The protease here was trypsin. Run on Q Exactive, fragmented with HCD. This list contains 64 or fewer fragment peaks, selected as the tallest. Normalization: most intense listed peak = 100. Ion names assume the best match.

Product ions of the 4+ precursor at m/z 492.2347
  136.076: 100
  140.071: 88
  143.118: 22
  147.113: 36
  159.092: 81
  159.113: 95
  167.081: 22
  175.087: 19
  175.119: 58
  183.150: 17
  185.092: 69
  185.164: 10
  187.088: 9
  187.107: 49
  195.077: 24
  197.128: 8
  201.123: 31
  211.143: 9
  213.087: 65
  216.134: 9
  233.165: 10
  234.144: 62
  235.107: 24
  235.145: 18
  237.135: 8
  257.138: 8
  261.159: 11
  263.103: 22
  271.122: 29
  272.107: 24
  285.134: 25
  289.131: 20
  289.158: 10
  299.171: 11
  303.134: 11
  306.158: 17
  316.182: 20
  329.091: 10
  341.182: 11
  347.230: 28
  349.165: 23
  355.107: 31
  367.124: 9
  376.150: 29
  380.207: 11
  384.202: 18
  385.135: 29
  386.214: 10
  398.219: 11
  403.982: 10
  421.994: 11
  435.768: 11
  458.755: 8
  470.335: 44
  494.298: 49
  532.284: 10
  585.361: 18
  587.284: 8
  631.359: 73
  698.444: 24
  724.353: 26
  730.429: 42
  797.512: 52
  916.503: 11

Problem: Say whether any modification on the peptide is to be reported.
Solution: The answer is yes: carbamidomethylation on C3.

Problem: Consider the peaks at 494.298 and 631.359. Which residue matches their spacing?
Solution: Spacing 137.061 -> histidine (H), residue mass 137.059.

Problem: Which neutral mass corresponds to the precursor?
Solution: 1964.910 Da, the result of (m/z minus 1.00728) times 4.

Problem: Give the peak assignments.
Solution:
- 147.11: y1+
- 234.14: y2+
- 347.23: y3+
- 494.30: y4+
- 631.36: y5+
- 316.18: y5++
- 730.43: y6+
- 916.50: y7+
- 458.76: y7++
- 532.28: y8++
- 724.35: y12++
- 216.13: y2-H2O+
- 213.09: b2-H2O+
- 341.18: int. KPD
- 384.20: int. VHF
- 385.14: int. PDGD
- 398.22: int. HFI
- 159.09: imm. W

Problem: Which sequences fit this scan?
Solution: ETC(cam)KPDGDFWVHFISK - firm, 99%

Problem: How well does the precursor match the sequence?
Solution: The m/z should be 492.2345 in theory, so the error is +0.3 ppm.

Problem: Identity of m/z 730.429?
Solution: The peak at m/z 730.429 comes from y6+, that is, the last 6 residues (VHFISK), charge 1+.

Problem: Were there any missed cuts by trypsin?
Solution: It has none.